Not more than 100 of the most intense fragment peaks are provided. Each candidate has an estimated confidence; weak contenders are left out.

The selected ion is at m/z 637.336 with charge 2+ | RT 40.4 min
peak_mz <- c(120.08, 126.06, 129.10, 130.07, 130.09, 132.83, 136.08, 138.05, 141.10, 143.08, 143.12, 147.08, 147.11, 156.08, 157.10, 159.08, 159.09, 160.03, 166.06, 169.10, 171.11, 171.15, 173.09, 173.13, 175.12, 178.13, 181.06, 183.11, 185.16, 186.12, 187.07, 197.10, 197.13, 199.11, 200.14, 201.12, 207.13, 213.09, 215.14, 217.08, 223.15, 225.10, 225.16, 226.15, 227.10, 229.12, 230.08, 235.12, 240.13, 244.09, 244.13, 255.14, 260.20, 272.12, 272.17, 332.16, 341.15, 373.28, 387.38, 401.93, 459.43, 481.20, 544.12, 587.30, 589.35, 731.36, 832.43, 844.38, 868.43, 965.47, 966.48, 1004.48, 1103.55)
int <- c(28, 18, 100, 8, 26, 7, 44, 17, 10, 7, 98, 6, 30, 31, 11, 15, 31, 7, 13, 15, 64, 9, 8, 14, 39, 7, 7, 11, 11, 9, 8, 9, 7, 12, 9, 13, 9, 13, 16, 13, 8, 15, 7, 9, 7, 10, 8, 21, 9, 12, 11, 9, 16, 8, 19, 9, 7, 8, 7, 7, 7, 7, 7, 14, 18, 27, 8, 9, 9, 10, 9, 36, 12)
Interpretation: AVVGDNESEILK (0.99)
PTMs: none; Elemental formula: C54H92N14O21; Explained intensity: 36%; Backbone bonds with an ion: 7 of 11; Stretches of unproven order: A1-V2, G4-D5, N6-E7, S8-E9
Interpreted peaks: 129.10 y1-H2O, 130.09 y1-NH3, 143.12 a2, 147.11 y1, 171.11 b2, 260.20 y2, 272.12 int VGD, 373.28 y3, 589.35 y5, 832.43 y7, 1004.48 y9, 1103.55 y10

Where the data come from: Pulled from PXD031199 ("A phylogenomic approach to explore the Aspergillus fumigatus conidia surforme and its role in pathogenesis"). Experimental condition: material: conidial surface peptides (trypsin shaving); medium: potato dextrose agar. Enzyme: trypsin. Data acquired on Q Exactive HF.